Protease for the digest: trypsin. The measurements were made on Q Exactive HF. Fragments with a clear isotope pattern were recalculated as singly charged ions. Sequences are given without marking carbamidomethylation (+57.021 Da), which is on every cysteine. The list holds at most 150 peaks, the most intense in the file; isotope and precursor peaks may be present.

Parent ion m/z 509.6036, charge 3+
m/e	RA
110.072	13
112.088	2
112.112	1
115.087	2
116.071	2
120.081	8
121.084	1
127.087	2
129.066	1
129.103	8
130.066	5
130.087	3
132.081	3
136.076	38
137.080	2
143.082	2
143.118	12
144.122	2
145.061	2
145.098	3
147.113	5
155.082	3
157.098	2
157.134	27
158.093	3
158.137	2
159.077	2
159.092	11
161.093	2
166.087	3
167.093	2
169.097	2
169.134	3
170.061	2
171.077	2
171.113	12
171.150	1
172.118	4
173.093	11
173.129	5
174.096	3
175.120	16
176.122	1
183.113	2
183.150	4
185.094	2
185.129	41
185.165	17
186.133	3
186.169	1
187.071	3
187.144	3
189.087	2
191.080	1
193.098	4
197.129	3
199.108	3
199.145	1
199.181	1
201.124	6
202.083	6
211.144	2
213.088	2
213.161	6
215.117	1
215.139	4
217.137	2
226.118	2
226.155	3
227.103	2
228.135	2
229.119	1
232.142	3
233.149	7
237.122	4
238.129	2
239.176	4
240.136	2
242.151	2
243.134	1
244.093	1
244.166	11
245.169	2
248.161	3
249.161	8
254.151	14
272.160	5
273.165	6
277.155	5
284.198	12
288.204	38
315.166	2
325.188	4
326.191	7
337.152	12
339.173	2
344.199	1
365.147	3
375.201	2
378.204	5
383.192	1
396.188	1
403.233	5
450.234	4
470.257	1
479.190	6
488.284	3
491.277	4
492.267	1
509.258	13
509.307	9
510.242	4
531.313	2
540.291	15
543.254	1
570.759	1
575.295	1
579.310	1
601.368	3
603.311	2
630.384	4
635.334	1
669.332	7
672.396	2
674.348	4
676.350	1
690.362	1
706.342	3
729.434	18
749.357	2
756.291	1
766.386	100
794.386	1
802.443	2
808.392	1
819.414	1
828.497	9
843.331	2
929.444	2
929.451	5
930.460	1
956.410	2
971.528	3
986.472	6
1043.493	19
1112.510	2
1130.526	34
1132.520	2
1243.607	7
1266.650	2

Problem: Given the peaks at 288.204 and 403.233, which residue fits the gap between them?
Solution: Taking the difference yields 115.029, in agreement with aspartate (D), residue mass 115.027.

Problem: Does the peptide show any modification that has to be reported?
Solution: Modifications to report: none.

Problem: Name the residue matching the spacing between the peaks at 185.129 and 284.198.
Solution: Here the gap is 99.069, a match for valine (V) with its residue mass of 99.068.

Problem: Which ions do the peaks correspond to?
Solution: 110.072 [H immonium] | 112.088 [R-17 immonium] | 136.076 [Y immonium] | 137.080 [Y immonium+i] | 143.118 [int. AV-28] | 144.122 [int. AV-28+i] | 145.061 [int. SG] | 157.134 [a2] | 158.093 [y1-17] | 158.137 [a2+i] | 171.113 [int. AV] | 172.118 [int. AV+i] | 173.129 [int. LS-28] | 175.120 [y1] | 176.122 [y1+i] | 183.113 [int. LS-18] | 185.129 [b2] | 185.165 [int. VL-28] | 186.133 [b2+i] | 186.169 [int. VL-28+i] | 199.108 [int. PE-28] | 201.124 [int. LS] | 202.083 [int. SGG] | 213.161 [int. VL] | 227.103 [int. PE] | 229.119 [int. DL] | 284.198 [b3] | 288.204 [y2] | 315.166 [int. LSGG] | 365.147 [int. SGGY] | 403.233 [y3] | 479.190 [int. PEHD] | 540.291 [y4] | 669.332 [y5] | 749.357 [y6-17] | 766.386 [y6] | 929.451 [y7] | 930.460 [y7+i] | 986.472 [y8] | 1043.493 [y9] | 1112.510 [y10-18] | 1130.526 [y10] | 1243.607 [y11]

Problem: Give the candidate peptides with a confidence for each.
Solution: LAVLSGGYPEHDLR [confident]

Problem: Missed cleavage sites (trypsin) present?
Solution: There are none.

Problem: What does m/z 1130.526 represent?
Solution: The identity of the m/z 1130.526 peak is y10: the last 10 residues (SGGYPEHDLR), charge 1+.